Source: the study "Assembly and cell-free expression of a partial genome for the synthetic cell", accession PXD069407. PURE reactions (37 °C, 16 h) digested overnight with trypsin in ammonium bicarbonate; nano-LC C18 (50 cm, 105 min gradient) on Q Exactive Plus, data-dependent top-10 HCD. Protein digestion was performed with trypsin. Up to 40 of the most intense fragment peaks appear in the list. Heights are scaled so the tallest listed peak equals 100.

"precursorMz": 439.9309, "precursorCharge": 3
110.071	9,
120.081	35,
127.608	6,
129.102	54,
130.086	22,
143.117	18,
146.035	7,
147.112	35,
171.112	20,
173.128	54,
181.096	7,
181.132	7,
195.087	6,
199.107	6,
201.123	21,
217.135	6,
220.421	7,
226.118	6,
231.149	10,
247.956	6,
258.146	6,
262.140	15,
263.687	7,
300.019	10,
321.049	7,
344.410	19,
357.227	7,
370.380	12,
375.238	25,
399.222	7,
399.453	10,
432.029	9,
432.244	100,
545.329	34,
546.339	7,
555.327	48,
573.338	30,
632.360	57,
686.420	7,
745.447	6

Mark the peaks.
147.112 -> y1, 262.140 -> y2, 432.244 -> y4, 545.329 -> y5, 632.360 -> y6, 745.447 -> y7, 375.238 -> b3, 573.338 -> b5, 686.420 -> b6, 129.102 -> y1-H2O, 130.086 -> y1-NH3, 357.227 -> b3-H2O, 555.327 -> b5-H2O, 143.117 -> internal-LG-CO, 171.112 -> internal-LG, 173.128 -> internal-LS-CO, 181.096 -> internal-PT-H2O, 199.107 -> internal-PT, 201.123 -> internal-LS, 258.146 -> internal-SLG, 399.222 -> internal-PTLS, 120.081 -> F immonium

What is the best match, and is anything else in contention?
KVFPTLSLGLDK
Chance of being right: 99%

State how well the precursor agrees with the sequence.
+0.4 ppm, based on a calculated m/z of 439.9307.

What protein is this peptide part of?
DNA polymerase (2, P03680, Bacillus phage), residues 209 to 220.

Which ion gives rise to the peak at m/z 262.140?
m/z 262.140 is due to y2, that is, the last 2 residues (DK), charge 1+.